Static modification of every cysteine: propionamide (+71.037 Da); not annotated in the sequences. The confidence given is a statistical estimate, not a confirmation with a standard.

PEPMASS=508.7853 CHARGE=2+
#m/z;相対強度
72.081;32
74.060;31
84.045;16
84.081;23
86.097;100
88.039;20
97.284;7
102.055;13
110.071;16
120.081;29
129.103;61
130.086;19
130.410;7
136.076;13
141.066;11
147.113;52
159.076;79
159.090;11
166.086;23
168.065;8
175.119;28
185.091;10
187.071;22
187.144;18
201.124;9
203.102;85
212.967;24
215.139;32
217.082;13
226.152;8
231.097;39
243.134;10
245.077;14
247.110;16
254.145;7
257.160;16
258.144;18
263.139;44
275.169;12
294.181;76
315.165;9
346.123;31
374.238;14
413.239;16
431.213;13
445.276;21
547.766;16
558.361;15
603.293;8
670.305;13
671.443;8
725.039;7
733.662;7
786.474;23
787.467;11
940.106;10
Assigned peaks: [(147.113, "y1 +K"), (275.169, "y2 +Q"), (374.238, "y3 +V"), (445.276, "y4 +A"), (558.361, "y5 +I"), (671.443, "y6 +I"), (786.474, "y7 +D"), (231.097, "b2 +TE"), (346.123, "b3 +D"), (129.103, "y1-H2O"), (130.086, "y1-NH3"), (257.160, "y2-H2O"), (258.144, "y2-NH3"), (74.060, "a1"), (203.102, "a2"), (413.239, "internal DIIA"), (72.081, "Imm-V"), (84.045, "Imm-E-H2O"), (84.081, "Imm-K-NH3"), (86.097, "Imm-L/I"), (88.039, "Imm-D"), (102.055, "Imm-E")]
Call: TEDIIAVQK
Confidence: 0.99
Modified residues: none; Mass error: +1.1 ppm; Bonds covered: 7 of 8; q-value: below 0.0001; From protein: Neprilysin (MME, E1BPL8); Residues: 127-135; Species: Bos taurus; Observed mass: 1015.556 Da

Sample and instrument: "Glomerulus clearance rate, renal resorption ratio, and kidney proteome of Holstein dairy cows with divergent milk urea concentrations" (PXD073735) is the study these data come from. Derived from Bos taurus. Recorded for this sample: strain: German Holstein; material: kidney cortex and medulla; medium: total mixed ration, 15% crude protein. Digestion was done with trypsin. Acquired on Q Exactive HF.